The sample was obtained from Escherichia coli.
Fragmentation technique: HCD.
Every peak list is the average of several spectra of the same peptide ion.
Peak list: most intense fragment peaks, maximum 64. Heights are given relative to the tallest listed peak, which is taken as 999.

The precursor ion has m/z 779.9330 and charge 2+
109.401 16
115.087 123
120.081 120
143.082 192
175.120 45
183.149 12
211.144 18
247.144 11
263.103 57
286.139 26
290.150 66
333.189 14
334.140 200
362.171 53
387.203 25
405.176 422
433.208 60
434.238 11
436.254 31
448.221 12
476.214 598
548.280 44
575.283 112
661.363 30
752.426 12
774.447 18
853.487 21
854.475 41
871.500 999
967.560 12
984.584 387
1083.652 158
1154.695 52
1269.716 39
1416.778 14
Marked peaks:
115.087 a1+
120.081 Imm-F
143.082 b1+
175.120 y1+
183.149 internal LP-CO
211.144 internal LP
263.103 internal FD
286.139 internal DAV
290.150 b2+
333.189 y3+
334.140 internal FDA
405.176 b3+
433.208 internal FDAV
434.238 y4+
436.254 y8++
448.221 a4+
476.214 b4+
548.280 y5+
575.283 b5+
661.363 y6+
774.447 y7+
853.487 y8-H2O+
854.475 y8-NH3+
871.500 y8+
967.560 y9-NH3+
984.584 y9+
1083.652 y10+
1154.695 y11+
1269.716 y12+
1416.778 y13+
Best candidate: (carb)-VFDAVLPLLNTSAR
Estimated probability: 0.99
Mods: carbamylation on the N-terminus
Protein match: NADPH-dependent curcumin reductase (curA, P76113)
Protein positions: 230-243
Stretches of unproven order: S12-A13